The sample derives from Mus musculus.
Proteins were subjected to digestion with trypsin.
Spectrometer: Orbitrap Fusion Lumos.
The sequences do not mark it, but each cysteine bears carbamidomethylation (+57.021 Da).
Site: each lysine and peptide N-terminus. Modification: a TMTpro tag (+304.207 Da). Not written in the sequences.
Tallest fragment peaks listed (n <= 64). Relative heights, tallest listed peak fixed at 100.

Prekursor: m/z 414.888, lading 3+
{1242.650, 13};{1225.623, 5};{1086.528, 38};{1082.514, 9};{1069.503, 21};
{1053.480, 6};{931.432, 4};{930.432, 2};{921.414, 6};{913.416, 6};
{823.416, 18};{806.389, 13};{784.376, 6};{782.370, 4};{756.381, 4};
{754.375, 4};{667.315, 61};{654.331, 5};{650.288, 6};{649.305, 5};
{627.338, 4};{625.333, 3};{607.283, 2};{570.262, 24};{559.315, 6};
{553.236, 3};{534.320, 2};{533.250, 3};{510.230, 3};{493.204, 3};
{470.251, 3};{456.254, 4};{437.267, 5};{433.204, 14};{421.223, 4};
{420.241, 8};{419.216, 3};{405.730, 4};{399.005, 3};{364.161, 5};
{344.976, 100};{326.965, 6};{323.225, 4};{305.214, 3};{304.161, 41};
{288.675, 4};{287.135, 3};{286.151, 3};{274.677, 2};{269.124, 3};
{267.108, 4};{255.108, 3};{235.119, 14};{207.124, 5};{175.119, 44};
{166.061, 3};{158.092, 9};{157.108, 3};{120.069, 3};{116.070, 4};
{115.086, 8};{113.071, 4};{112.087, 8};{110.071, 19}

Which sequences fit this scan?
DRPHEER - 99%

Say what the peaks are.
667.315: y5
175.119: y1
304.161: y2
570.262: y4
110.071: imm. H
823.416: y6
433.204: y3
235.119: int PH
1242.650: precursor
806.389: y6-17
158.092: y1-17
112.087: imm. R-17
420.241: b1
559.315: b2-17
650.288: y5-17
364.161: int PHE
207.124: int PH-28
649.305: y5-18
288.675: b2^2
267.108: int HE
405.730: b4^2
305.214: cleaved tag
553.236: y4-17
287.135: y2-17
286.151: y2-18
157.108: y1-18
493.204: int PHEE
470.251: b5^2